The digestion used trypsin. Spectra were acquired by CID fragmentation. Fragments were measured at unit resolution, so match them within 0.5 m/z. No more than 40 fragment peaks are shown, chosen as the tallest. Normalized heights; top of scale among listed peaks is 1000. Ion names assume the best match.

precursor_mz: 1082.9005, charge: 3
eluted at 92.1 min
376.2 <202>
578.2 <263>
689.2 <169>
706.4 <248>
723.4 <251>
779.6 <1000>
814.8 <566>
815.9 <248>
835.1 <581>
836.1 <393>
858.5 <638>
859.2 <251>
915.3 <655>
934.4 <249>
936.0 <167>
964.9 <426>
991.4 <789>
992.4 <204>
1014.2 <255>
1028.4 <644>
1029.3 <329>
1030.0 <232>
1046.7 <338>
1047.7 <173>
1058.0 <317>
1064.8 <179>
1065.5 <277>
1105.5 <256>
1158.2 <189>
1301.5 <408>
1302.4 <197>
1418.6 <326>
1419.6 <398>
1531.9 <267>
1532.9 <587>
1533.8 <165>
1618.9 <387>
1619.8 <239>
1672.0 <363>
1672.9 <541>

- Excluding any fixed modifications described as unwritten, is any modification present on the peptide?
  Yes, it is modified: acetylation on the N-terminus and a TMT 6/10/11-plex tag on K29.

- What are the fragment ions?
  - y1 +K(tmt), 376.2
- y3 +SD, 578.2
- y4 +Q, 706.4
- y5 +E, 835.1
- y6 +V, 934.4
- y7 +G, 991.4
- y13(2+), 779.6
- y14(2+) +A, 814.8
- y15(2+) +S, 858.5
- y17(2+) +VL, 964.9
- y18(2+) +V, 1014.2
- y19(2+) +S, 1058.0
- b13, 1418.6
- b15 +LS, 1618.9
- y4-17, 689.2
- b9-18, 1028.4
- b12-18, 1301.5
- a10, 1105.5
- y16(2+) or b8-18, 915.3
- y27(2+) or b14, 1531.9
- y5+i, 836.1
- y7+i, 992.4
- b9-18+i, 1029.3
- b12-18+i, 1302.4
- b15+i, 1619.8

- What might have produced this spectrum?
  {"(ac)-AALEEEFTLSSVVLSAGPEGLLGVEQSDK(tmt)": "99%"}

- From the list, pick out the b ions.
  b13 and b15.

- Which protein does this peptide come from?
  Nucleolar protein 11 (NOL11, Q9H8H0), residues 2 to 30.

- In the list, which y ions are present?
  y1, y3, y4, y5, y6, y7, y13, y14, y15, y17, y18 and y19.

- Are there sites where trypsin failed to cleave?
  Missed sites: 0.